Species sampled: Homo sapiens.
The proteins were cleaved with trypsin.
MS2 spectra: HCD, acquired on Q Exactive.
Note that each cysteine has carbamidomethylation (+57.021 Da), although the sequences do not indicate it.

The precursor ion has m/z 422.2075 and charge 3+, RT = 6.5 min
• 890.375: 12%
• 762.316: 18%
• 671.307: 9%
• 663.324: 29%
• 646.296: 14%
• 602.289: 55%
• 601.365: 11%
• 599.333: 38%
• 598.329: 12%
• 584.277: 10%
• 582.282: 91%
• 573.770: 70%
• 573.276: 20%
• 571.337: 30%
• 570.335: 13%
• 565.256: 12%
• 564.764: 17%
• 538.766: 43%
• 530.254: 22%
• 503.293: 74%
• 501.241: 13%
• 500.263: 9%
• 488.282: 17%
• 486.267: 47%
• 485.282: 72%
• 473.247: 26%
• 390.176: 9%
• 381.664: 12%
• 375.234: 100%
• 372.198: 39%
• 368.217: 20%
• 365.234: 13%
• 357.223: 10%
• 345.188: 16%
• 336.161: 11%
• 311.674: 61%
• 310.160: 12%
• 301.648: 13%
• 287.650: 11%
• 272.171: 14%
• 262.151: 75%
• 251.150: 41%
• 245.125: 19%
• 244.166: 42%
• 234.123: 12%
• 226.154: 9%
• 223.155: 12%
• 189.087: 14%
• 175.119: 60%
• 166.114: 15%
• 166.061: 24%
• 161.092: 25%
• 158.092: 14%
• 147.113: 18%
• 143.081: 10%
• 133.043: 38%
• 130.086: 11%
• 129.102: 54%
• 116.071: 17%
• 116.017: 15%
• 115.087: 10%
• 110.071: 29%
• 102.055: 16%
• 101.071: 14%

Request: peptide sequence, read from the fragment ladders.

The precursor ion (m/z 422.2075, charge 3+) has a neutral mass of 1263.601 Da.

In the y series, reading runs from the C-terminus and begins at water plus a proton (19.018):
y1 175.119: +156.101 = R
y2 262.151: +87.032 = S
y3 375.234: +113.083 = L/I
y4 503.293: +128.059 = Q
y5 663.324: +160.031 = C(+57.02)
Gap between the last y ion and the whole peptide (MH+): 601.28 = a gap, left open

b-ion ladder, read starting at the N-terminus, from a single proton (1.007):
b2 189.087: +188.080 = a gap that fits G + M, or S + T (order open)
b3 345.188: +156.101 = R
b4 473.247: +128.059 = Q
b5 602.289: +129.042 = E
b6 762.316: +160.027 = C(+57.02)
b7 890.375: +128.059 = Q
Difference between MH+ less water and the last b ion: 356.22 = a gap, left open

So far the sequence reads [188.080 Da]RQECQLSR, with masses in place of the unread parts. L = Leu or Ile.

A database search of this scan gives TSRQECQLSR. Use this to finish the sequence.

Gap 188.080 -> TS (188.080)
Whole peptide: calculated 1263.599 Da, measured 1263.601.

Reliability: 99%
Peak labels:
* 375.234 = y3
* 582.282 = y9++
* 262.151 = y2
* 503.293 = y4
* 485.282 = y4-H2O
* 573.770 = y9-NH3++
* 175.119 = y1
* 602.289 = b5
* 486.267 = y4-NH3
* 538.766 = y8++
* 372.198 = int(SRQ)
* 133.043 = C(cam) immonium
* 663.324 = y5
* 473.247 = b4
* 161.092 = a2
* 530.254 = y8-NH3++
* 573.276 = y9-H2O++
* 245.125 = y2-NH3
* 762.316 = b6
* 345.188 = b3
* 102.055 = E immonium
* 101.071 = Q immonium
* 646.296 = y5-NH3
* 158.092 = y1-NH3
* 189.087 = b2
* 501.241 = int(SRQE)
* 301.648 = b5++
* 381.664 = b6++
* 890.375 = b7
* 584.277 = b5-H2O
* 357.223 = y3-H2O